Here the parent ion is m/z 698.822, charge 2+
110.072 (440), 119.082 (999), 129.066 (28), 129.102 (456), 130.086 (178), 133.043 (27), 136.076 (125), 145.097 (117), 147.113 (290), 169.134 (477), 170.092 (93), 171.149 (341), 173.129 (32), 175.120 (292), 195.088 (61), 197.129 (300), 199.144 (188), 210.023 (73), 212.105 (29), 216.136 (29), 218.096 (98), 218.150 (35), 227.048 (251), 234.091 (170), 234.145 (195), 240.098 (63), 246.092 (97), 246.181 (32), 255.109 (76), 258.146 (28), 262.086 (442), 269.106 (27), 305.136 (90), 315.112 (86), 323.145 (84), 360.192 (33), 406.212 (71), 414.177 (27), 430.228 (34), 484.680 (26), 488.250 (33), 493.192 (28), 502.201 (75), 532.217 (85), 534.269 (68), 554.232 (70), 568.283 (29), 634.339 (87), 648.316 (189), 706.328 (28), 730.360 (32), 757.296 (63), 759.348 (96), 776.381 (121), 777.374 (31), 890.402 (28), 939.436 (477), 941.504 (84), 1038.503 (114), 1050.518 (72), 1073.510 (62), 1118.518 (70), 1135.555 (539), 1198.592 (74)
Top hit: TC[+57.0215]PVYQNQC[+57.0215]VK (0.99)
Modified residues: carbamidomethylation on C2 and carbamidomethylation on C9 | Elemental formula: C58H93N17O19S2 | Monoisotopic mass: 1395.6275 Da | Backbone bonds with an ion: 9 of 10 | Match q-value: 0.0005
Explained peaks: [(1135.56, "y9"), (939.44, "y7"), (129.10, "y1-H2O"), (262.09, "b2"), (147.11, "y1"), (648.32, "y5"), (130.09, "y1-NH3"), (234.09, "a2"), (136.08, "Y immonium"), (776.38, "y6"), (1038.50, "y8"), (759.35, "y6-NH3"), (406.21, "y3"), (534.27, "y4"), (360.19, "internal-PVY"), (488.25, "internal-PVYQ"), (246.18, "y2"), (568.28, "y9++"), (133.04, "C(cam) immonium")]

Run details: The enzyme used for digestion was trypsin. MS used: Q Exactive.